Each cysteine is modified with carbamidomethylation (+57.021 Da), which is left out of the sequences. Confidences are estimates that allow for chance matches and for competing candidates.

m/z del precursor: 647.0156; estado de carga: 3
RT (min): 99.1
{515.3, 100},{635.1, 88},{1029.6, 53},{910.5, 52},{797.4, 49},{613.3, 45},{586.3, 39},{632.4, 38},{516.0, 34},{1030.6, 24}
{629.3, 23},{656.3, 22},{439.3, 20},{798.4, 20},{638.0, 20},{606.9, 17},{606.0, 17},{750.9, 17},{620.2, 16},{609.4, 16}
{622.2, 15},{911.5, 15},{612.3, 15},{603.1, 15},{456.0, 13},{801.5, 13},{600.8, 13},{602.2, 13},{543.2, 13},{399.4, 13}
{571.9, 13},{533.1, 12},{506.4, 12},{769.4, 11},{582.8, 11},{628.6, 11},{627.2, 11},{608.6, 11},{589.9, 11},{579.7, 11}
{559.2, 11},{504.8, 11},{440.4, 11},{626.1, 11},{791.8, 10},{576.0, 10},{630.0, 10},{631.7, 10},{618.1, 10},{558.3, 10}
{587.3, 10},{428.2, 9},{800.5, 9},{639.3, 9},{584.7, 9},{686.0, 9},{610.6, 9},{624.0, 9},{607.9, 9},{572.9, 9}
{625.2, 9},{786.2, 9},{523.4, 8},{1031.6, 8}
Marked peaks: none
Possible identities: unassigned

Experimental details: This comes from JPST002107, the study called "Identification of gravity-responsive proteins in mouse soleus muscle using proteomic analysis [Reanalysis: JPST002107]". The sample derives from Mus musculus. Soleus muscle proteins, apparently split into soluble and insoluble fractions, tryptic digestion, LC-MS/MS data-dependent acquisition on LTQ Orbitrap Elite; Mascot search against UniProt, 1% FDR; label-free quantification in Progenesis. The proteins underwent trypsin digestion. MS/MS on LTQ Orbitrap Elite, fragmentation by CID. Fragments were measured at unit resolution, so match them within 0.5 m/z.